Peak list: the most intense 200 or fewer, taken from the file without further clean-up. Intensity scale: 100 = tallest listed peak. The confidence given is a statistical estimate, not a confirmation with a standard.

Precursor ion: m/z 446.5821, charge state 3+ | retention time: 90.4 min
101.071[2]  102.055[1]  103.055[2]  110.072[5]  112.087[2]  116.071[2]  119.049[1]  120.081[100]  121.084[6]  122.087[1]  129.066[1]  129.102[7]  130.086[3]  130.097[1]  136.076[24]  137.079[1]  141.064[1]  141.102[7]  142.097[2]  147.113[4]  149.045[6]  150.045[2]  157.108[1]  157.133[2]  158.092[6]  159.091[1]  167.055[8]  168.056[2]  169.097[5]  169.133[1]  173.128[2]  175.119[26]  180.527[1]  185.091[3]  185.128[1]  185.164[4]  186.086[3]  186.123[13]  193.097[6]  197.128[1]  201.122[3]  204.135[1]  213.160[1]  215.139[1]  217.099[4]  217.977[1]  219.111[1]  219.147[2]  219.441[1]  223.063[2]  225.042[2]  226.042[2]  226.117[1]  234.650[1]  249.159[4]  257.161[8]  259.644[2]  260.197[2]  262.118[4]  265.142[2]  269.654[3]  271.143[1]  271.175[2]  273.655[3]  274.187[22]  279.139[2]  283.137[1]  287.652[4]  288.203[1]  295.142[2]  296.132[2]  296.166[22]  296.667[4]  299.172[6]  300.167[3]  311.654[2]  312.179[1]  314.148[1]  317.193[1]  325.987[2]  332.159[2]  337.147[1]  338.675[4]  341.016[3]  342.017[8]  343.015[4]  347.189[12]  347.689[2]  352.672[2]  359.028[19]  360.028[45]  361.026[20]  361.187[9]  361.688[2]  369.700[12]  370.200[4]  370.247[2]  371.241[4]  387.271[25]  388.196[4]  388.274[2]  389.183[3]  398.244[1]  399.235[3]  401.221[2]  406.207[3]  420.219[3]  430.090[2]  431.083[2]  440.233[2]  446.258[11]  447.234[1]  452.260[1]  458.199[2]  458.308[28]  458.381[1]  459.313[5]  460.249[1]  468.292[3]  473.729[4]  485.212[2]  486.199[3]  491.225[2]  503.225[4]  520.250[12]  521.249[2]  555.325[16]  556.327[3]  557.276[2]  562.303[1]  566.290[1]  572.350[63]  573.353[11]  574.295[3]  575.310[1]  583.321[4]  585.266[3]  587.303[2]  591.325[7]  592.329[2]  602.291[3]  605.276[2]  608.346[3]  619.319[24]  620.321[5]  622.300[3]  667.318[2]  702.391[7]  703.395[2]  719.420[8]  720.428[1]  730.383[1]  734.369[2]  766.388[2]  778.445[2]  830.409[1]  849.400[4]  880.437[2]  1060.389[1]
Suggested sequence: (+57.02)-GYKNVFNALVR - 45%; or GYK(+57.02)NVFNALVR - 30%
The doubt is over which residue is modified.
Observed mass: 1336.724 Da
Explained peaks for the leading candidate: Imm-F at 120.08; y5 at 572.35; y4 at 458.31; y1 at 175.12; y3 at 387.27; Imm-Y at 136.08; b5 at 619.32; y2 at 274.19; y5-NH3 at 555.33; b4 at 520.25; y5 13C at 573.35; internal NVF at 361.19; y2-NH3 at 257.16; y6 at 719.42; y6-NH3 at 702.39; a5 at 591.33; Imm-F 13C at 121.08; y1-NH3 at 158.09; internal NAL at 299.17; y4 13C at 459.31; b5 13C at 620.32; internal FN at 262.12; b4-NH3 at 503.23; internal LV-CO at 185.16; b3-H2O at 388.20; b3-NH3 at 389.18; b3 at 406.21; internal NA at 186.09; y5-NH3 13C at 556.33; b5-NH3 at 602.29; y3-NH3 at 370.25; b6 at 766.39; internal AL-CO at 157.13; Imm-R-NH3 at 112.09; y6-NH3 13C at 703.40; y3 13C at 388.27; b4 13C at 521.25; b7 at 880.44; a5 13C at 592.33; internal LV at 213.16; internal AL at 185.13; y6 13C at 720.43; Imm-Y 13C at 137.08; y1-H2O at 157.11; Imm-F 13C2 at 122.09

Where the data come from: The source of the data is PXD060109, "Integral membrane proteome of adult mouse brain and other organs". Material from Mus musculus was analysed. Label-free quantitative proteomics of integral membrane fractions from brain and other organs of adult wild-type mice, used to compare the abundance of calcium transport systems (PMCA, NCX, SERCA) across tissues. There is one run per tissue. Sample details: genotype: wild type; material: spleen; extract: integral membrane fraction (carbonate-extracted); time: adult. The proteins had been digested by trypsin.